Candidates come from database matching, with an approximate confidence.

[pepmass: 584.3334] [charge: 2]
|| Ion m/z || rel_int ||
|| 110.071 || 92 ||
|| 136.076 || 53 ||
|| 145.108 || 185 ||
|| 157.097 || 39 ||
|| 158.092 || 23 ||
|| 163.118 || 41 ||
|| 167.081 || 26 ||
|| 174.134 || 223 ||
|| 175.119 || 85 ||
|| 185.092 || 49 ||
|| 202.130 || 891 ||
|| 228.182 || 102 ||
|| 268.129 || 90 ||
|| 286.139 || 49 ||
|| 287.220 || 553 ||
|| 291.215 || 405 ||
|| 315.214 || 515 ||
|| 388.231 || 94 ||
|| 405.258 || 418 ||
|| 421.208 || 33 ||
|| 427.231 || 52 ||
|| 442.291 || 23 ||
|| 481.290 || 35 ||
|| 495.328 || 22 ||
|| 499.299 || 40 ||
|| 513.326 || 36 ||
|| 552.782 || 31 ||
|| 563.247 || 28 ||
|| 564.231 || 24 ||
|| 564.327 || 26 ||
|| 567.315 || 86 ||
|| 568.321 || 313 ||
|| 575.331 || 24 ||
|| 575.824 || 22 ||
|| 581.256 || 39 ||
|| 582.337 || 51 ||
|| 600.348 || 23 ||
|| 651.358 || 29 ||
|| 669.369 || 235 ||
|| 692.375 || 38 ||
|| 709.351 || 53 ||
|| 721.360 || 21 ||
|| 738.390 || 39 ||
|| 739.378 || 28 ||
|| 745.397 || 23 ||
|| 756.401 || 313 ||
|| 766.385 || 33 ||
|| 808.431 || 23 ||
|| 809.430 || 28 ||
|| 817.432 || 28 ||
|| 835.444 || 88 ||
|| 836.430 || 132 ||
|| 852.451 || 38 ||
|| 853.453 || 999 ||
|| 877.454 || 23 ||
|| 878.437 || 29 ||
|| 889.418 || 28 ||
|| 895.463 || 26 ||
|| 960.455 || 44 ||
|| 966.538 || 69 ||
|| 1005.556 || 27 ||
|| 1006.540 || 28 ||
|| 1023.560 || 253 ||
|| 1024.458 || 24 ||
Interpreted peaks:
291.215 → y1
405.258 → y2
568.321 → y3
669.369 → y4
756.401 → y5
853.453 → y6
427.231 → y6²⁺
966.538 → y7
202.130 → b1
315.214 → b2
499.299 → b4
600.348 → b5
877.454 → b7
388.231 → y2-NH3
651.358 → y4-H2O
738.390 → y5-H2O
739.378 → y5-NH3
835.444 → y6-H2O
836.430 → y6-NH3
481.290 → b4-H2O
582.337 → b5-H2O
745.397 → b6-H2O
174.134 → a1
287.220 → a2
575.331 → parent-H2O²⁺
575.824 → parent-NH3²⁺
157.097 → int(PS-CO)
167.081 → int(PS-H2O)
185.092 → int(PS)
268.129 → int(PST-H2O)
286.139 → int(PST)
563.247 → int(PSTYN)
136.076 → Imm-Y
145.108 → tag ion
Proposed peptide: (itraq4)-GLPSTYNK(itraq4) (99%)
Molecular formula: C47[13C]6H86N12[15N]2O15
Calculated monoisotopic mass: 1166.6539 Da
Mass error: -1.4 ppm
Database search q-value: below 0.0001
Protein match: Argininosuccinate lyase (Asl, Q91YI0)
Protein's organism: Mus musculus
Neutral mass: 1166.652 Da

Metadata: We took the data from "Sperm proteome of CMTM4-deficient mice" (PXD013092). Source organism: Mus musculus. Sample conditions: material: sperm; itraq mix: Cmtm4 knockout and wild type. Enzyme: trypsin. Which instrument? Q Exactive.